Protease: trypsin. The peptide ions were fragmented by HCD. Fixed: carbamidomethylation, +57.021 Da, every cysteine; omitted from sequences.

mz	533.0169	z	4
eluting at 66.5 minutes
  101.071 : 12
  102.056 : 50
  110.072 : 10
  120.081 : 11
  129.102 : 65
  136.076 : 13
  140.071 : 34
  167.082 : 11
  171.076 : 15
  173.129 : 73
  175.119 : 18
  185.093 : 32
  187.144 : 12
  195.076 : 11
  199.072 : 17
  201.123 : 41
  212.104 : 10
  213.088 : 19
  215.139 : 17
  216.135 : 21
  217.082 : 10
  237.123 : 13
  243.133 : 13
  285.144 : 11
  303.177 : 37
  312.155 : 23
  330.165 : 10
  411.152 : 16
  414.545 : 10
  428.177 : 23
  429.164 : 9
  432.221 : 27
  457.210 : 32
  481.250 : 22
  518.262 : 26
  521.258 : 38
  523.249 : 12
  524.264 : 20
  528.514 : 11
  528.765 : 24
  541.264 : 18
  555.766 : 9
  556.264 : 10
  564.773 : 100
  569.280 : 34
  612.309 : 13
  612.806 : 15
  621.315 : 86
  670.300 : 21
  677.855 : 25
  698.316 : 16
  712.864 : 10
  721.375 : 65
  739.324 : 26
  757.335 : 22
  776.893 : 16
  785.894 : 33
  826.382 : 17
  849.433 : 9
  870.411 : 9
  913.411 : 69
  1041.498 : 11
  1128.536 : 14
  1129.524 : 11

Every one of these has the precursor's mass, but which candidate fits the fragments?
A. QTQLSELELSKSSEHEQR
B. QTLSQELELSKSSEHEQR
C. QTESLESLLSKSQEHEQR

C fits best.

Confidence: high
Peak assignments: 101.071 a1; 102.056 imm(E); 110.072 imm(H); 173.129 int(SL-CO); 175.119 y1; 199.072 int(ES-H2O); 201.123 int(SL); 212.104 b2-H2O; 213.088 b2-NH3; 215.139 int(LE-CO); 216.135 int(SK); 217.082 int(ES); 243.133 int(LE); 285.144 y4++; 303.177 y2; 312.155 int(ESL-H2O); 330.165 int(ESL); 414.545 y10+++; 428.177 b4-H2O; 429.164 b4-NH3; 432.221 y3; 457.210 y7++; 481.250 y12+++; 521.258 y8++; 524.264 y13+++; 528.514 p-H2O++++; 528.765 p-NH3++++; 541.264 b5-H2O; 555.766 y9-H2O++; 556.264 y9-NH3++; 564.773 y9++; 569.280 y4; 612.309 y10-H2O++; 612.806 y10-NH3++; 621.315 y10++; 670.300 b6-H2O; 677.855 y11++; 698.316 y5; 712.864 y12-NH3++; 721.375 y12++; 757.335 b7-H2O; 776.893 y13-H2O++; 785.894 y13++; 826.382 y6; 849.433 b15++; 870.411 b8-H2O; 913.411 y7; 1041.498 y8; 1128.536 y9